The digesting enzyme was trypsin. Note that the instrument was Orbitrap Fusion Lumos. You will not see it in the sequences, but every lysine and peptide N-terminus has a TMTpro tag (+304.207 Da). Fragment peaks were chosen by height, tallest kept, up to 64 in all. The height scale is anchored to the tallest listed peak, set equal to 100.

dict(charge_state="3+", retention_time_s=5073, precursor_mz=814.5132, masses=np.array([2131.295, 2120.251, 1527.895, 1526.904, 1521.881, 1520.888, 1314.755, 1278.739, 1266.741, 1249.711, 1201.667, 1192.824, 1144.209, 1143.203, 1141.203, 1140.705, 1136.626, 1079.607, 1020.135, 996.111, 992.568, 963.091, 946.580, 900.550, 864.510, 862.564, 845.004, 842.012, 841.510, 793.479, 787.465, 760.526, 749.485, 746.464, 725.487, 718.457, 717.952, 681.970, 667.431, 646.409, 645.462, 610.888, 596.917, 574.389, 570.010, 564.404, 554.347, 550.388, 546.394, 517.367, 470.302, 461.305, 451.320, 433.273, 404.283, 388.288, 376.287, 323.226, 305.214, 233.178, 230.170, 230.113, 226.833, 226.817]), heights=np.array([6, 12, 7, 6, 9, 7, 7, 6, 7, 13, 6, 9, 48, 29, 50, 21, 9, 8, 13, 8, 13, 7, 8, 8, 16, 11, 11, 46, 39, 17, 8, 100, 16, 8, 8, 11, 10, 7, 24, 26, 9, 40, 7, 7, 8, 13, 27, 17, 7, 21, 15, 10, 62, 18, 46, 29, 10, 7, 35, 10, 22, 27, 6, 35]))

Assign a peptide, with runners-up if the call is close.
VIEFAQSGLKPLVK (confident)

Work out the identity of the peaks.
intact tag	305.21
a1	376.29
b1	404.28
y1	451.32
b2	517.37
y2	550.39
y5 2+	596.92
y3-H2O	645.46
b3	646.41
y7 2+	681.97
y8 2+	725.49
y4	760.53
b4	793.48
b10 2+	841.51
b10 2+ isotope	842.01
b5	864.51
b12 2+	946.58
y12 2+	963.09
b6	992.57
b13 2+	996.11
b7	1079.61
b8	1136.63
y5	1192.82
b9	1249.71

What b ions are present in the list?
b1, b2, b3, b4, b5, b6, b7, b8, b9, b10, b12 and b13.